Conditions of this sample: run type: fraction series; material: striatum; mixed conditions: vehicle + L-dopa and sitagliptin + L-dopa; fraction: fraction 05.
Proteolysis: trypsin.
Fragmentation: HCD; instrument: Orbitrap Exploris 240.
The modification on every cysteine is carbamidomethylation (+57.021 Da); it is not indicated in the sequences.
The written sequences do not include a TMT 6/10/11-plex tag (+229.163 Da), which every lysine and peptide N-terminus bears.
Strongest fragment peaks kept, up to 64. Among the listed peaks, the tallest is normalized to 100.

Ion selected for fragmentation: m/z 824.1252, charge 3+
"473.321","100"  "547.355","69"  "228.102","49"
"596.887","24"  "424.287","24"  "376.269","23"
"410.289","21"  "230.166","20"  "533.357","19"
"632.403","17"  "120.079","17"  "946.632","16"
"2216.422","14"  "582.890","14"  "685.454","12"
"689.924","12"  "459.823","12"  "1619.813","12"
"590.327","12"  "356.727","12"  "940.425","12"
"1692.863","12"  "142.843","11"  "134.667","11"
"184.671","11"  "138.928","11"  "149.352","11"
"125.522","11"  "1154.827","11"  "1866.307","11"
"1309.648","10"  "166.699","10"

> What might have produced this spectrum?
#1 KFLVFVANFDENDPK (confidence 99%)

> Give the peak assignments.
120.079 = Imm-F, 230.166 = intact tag, 376.269 = y_1+, 424.287 = b_3++, 473.321 = y_2+, 547.355 = b_5++, 596.887 = b_6++, 632.403 = b_7++, 946.632 = b_4+

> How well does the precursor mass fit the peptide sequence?
The deviation from the calculated m/z of 824.1365 is -13.7 ppm.